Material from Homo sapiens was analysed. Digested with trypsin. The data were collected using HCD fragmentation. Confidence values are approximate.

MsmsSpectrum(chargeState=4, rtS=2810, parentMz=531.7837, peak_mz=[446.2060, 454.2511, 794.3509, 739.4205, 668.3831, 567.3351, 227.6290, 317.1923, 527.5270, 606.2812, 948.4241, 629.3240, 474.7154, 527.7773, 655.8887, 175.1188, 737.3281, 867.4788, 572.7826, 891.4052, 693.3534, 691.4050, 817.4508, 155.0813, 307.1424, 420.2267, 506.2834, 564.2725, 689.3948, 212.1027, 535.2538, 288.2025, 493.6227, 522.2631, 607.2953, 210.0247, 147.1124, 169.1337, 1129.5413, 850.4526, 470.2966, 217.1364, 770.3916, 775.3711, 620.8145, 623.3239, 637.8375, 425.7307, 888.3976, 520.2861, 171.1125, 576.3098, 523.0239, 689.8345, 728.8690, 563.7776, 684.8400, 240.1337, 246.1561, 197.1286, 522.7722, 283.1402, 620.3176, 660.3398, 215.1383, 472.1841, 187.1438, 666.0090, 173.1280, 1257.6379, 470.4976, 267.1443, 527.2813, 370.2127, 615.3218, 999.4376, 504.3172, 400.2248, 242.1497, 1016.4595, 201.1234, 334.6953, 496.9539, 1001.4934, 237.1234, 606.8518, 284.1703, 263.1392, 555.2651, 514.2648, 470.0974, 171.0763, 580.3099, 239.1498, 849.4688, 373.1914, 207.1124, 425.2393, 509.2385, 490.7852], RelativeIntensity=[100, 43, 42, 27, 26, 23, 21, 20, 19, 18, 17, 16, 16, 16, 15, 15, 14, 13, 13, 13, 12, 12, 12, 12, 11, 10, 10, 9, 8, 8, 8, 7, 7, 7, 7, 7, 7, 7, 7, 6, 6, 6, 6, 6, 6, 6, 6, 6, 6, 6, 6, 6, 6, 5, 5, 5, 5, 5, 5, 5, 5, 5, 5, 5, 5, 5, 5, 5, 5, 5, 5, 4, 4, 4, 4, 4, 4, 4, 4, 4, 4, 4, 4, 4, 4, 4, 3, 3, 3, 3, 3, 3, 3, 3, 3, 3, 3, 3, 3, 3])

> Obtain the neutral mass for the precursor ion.
The m/z less the proton mass (1.00728), all multiplied by 4, is 2123.106 Da.

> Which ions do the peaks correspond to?
internal-LS-CO at 173.1280, y(1) at 175.1188, internal-TL-CO at 187.1438, internal-TL-H2O at 197.1286, internal-LS at 201.1234, internal-TL at 215.1383, y(4) 2+ at 227.6290, b(2)-H2O at 239.1498, b(2)-NH3 at 240.1337, internal-LQ at 242.1497, y(2) at 246.1561, y(5) 2+ at 284.1703, y(3) at 317.1923, y(6) 2+ at 334.6953, y(7) 2+ at 370.2127, y(8)-H2O 2+ at 425.2393, y(8)-NH3 2+ at 425.7307, y(4) at 454.2511, y(9) 2+ at 490.7852, b(9) 2+ at 522.2631, parent-H2O 4+ at 527.2813, parent-NH3 4+ at 527.5270, parent-NH3 4+ iso1 at 527.7773, b(10)-H2O 2+ at 563.7776, b(10)-NH3 2+ at 564.2725, y(5) at 567.3351, b(10) 2+ at 572.7826, y(16) 3+ at 580.3099, b(11)-H2O 2+ at 620.3176, b(11)-NH3 2+ at 620.8145, y(17) 3+ at 623.3239, b(11) 2+ at 629.3240, y(18) 3+ at 666.0090, y(6) at 668.3831, b(12)-NH3 2+ at 684.8400, b(12) 2+ at 693.3534, b(13) 2+ at 728.8690, y(7) at 739.4205, b(14)-H2O 2+ at 770.3916, y(8)-H2O at 849.4688, y(8)-NH3 at 850.4526, y(8) at 867.4788, b(11) at 1257.6379

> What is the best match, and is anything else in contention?
KQELSRDN(+0.98)ATLQATLHAAR [0.85] / KQ(+0.98)ELSRDNATLQATLHAAR [0.10]

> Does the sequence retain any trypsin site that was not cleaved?
2, C-terminal to K1 and R6.

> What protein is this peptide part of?
Laminin subunit alpha-5 (LAMA5, O15230), residues 2416 to 2434.